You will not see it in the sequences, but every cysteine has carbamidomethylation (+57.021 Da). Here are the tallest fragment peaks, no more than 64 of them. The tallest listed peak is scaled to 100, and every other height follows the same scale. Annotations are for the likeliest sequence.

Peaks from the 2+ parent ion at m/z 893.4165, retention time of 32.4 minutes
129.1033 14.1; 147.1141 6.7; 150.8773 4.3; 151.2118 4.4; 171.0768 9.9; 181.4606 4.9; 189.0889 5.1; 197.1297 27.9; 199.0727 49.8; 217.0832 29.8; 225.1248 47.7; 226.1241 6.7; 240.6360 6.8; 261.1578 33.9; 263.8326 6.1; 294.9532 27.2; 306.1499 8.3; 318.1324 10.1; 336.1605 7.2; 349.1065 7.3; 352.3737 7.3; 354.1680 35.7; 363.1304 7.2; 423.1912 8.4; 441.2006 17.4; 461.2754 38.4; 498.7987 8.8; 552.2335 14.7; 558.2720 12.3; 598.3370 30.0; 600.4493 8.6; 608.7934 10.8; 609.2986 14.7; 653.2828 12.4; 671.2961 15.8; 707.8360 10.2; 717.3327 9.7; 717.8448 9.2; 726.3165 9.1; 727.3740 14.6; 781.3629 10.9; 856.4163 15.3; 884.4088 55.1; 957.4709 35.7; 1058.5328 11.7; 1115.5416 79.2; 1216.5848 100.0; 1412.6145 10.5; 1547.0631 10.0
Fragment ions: 1216.5848 (y11) | 1115.5416 (y10) | 884.4088 (prec-18^2) | 199.0727 (internal ES-18) | 225.1248 (b2) | 461.2754 (y4) | 957.4709 (y8) | 354.1680 (b3) | 261.1578 (y2) | 598.3370 (y5) | 217.0832 (internal ES) | 197.1297 (a2) | 441.2006 (b4) | 671.2961 (b6) | 856.4163 (y7) | 552.2335 (b5-18) | 609.2986 (y11^2+i) | 727.3740 (y6) | 129.1033 (y1-18) | 653.2828 (b6-18) | 558.2720 (y10^2) | 1058.5328 (y9) | 781.3629 (y14^2) | 608.7934 (y11^2) | 707.8360 (y13-18^2) | 318.1324 (internal SET) | 423.1912 (b4-18) | 336.1605 (b3-18) | 147.1141 (y1) | 189.0889 (internal ES-28)
Sequence: [-17.0265]-QLESETGTTEEHSLNK, 99%
Modifications: cyclisation to pyroglutamate on the N-terminus | Theoretical neutral mass: 1784.8065 Da | Error: +6.7 ppm | Bond coverage: 13 of 15 | Protein's organism: Homo sapiens | Neutral mass: 1784.818 Da | Residues whose order the peaks leave open: Q1-L2, S13-L14

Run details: Sample: Homo sapiens. Cleaved with trypsin. The data were collected using HCD fragmentation.